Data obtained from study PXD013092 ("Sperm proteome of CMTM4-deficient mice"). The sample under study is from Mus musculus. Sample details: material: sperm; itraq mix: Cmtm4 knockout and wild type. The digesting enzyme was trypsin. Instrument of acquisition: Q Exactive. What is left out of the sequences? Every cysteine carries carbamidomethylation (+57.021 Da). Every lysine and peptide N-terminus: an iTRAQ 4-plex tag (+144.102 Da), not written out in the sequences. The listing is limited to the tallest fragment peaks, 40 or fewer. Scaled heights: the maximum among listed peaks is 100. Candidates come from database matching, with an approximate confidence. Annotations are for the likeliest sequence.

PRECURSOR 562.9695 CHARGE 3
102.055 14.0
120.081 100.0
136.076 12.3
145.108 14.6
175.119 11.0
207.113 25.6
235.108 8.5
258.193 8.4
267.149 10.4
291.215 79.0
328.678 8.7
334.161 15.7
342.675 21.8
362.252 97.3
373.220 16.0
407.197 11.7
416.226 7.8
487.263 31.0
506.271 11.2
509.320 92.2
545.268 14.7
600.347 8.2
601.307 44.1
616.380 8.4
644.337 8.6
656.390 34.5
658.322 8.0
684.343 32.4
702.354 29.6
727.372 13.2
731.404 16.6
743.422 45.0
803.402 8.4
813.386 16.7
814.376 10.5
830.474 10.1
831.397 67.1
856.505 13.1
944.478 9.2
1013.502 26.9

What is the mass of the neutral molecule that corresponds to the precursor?
The neutral mass is 1685.887 Da, from (m/z − 1.00728) × 3.

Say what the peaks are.
102.055 [imm E], 120.081 [imm F], 145.108 [cleaved tag], 207.113 [int(SF-28)], 235.108 [int(SF)], 258.193 [b1], 291.215 [y1], 362.252 [y2], 373.220 [b2], 487.263 [b3], 509.320 [y3], 601.307 [b4], 656.390 [y4], 684.343 [b5-18], 702.354 [b5], 743.422 [y5], 803.402 [a6], 813.386 [b6-18], 814.376 [b6-17], 831.397 [b6], 856.505 [y6], 944.478 [b7], 1013.502 [b8-18]

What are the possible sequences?
LDNNTELSFFAK (confidence 99%)

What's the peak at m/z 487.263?
Peak m/z 487.263 -> b3: the first 3 residues (LDN), charge 1+.